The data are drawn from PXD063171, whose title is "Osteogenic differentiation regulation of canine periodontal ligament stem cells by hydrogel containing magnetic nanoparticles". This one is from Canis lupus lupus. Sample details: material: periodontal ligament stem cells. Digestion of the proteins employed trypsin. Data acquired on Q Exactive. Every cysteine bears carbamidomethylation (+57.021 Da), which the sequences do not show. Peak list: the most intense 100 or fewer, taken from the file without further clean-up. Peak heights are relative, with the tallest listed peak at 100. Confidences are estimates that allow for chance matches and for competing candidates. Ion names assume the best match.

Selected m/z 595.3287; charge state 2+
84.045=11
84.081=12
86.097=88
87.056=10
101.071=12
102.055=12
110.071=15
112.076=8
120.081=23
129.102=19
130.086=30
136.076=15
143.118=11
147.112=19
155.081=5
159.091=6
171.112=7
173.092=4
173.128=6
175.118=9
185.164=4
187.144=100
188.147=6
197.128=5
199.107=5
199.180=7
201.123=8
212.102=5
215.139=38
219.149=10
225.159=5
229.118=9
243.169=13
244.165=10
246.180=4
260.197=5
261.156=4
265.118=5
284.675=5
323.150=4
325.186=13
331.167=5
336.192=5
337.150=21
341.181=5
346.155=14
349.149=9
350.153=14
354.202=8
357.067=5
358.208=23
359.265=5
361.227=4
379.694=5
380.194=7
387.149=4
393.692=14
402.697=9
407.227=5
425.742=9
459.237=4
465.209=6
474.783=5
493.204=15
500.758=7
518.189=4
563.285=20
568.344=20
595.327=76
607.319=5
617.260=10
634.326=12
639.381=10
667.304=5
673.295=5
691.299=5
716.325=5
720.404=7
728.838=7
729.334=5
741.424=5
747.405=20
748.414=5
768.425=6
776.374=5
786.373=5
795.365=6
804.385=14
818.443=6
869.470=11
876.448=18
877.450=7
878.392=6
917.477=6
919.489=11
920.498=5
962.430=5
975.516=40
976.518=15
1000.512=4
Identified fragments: imm E-H2O (84.045) | imm K-NH3 (84.081) | imm L/I (86.097) | imm Q (101.071) | imm E (102.055) | y1-H2O (129.102) | y1-NH3 (130.086) | y1 (147.112) | a2 (187.144) | a2 iso1 (188.147) | b2-H2O (197.128) | b2 (215.139) | y2-NH3 (243.169) | y2 (260.197) | y3 (359.265) | EEQ internal (387.149) | EEQM internal (518.189) | prec++ (595.327) | y6 (747.405) | y6 iso1 (748.414) | y7 (876.448) | y7 iso1 (877.450) | y8 (975.516) | y8 iso1 (976.518)
Best candidate: TIVEEQMVLK
Probability correct: 99%
Chemical formula: C52H92N12O17S
Theoretical neutral mass: 1188.6424 Da
Precursor error: +0.4 ppm
Bond coverage: 6 of 9
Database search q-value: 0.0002
Likely co-fragmented peptide: ELHINLIPNK (2+), giving y2 (261.156) | y3 (358.208) | b3 (380.194) | b5 (607.319) | b6 (720.404)